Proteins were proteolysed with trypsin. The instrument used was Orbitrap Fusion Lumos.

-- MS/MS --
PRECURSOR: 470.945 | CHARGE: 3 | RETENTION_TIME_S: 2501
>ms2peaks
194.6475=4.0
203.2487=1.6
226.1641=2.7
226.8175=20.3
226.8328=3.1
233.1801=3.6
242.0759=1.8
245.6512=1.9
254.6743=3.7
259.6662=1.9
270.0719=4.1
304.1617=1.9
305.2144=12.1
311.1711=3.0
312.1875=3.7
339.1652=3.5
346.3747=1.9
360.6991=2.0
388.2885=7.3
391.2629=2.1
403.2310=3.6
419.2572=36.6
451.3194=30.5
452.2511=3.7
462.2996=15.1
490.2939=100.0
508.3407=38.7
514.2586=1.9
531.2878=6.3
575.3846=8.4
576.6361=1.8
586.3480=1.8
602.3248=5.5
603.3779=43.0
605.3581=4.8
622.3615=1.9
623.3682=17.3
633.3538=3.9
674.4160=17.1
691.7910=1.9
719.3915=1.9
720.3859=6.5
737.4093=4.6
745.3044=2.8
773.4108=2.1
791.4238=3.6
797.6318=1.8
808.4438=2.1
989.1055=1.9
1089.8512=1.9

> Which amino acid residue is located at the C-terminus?
It is lysine (K).

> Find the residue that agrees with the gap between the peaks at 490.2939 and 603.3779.
A difference of 113.0840 is observed; it matches leucine or isoleucine (L/I), residue mass 113.0841.

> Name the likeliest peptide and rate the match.
(+304.21)-NALANN(+0.98)GK(+304.21)
Estimated confidence: confident

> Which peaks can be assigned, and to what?
490.2939 b2, 603.3779 b3, 508.3407 y2, 419.2572 b1, 451.3194 y1, 623.3682 y3, 674.4160 b4, 462.2996 a2, 305.2144 whole tag, 575.3846 a3, 720.3859 y4-NH3, 605.3581 y3-H2O, 737.4093 y4, 312.1875 y3++, 254.6743 y2++, 791.4238 y5-NH3, 226.1641 y1++, 391.2629 a1, 808.4438 y5, 360.6991 y4-NH3++, 586.3480 b3-NH3

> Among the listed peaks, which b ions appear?
b1, b2, b3 and b4.

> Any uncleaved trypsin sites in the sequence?
Zero.

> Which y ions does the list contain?
y1, y2, y3, y4 and y5.